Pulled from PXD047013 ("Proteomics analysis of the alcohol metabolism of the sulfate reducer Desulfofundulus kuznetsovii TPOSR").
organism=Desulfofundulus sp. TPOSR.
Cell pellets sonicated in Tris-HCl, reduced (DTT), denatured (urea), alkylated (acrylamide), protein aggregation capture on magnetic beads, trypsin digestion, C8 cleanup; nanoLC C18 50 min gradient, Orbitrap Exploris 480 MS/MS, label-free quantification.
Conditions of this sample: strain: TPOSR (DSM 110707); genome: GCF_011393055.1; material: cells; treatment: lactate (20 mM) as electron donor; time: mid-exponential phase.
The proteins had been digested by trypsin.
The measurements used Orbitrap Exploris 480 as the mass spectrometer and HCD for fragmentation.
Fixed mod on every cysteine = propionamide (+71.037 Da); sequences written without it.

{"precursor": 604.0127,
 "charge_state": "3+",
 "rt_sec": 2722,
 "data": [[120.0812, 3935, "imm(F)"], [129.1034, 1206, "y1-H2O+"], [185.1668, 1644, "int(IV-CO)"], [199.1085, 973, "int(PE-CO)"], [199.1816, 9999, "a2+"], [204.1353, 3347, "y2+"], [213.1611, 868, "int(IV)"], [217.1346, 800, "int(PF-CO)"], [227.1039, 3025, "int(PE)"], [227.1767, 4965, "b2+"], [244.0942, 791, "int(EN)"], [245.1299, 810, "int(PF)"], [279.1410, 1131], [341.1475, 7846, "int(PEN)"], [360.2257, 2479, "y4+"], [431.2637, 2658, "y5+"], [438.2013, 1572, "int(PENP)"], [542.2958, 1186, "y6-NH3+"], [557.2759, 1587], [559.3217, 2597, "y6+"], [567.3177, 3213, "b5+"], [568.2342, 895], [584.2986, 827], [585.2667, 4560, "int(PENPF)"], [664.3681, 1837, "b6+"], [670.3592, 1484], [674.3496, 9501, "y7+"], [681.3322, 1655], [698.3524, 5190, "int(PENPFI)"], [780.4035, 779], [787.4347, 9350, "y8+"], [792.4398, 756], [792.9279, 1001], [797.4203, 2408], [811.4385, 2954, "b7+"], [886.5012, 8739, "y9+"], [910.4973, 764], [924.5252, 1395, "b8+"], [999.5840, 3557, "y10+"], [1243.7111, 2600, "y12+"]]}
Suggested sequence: ILPENPFIVLDQAGVGK
Assignment confidence: very strong, 99%
Modifications: none; From protein: Pyruvate, phosphate dikinase (SAMN02745219_00017, A0A1M6A5N3); Protein positions: 800-816; Measured neutral mass: 1809.016 Da; Residues whose order the peaks leave open: P3-N5, G14-V15, G16-K17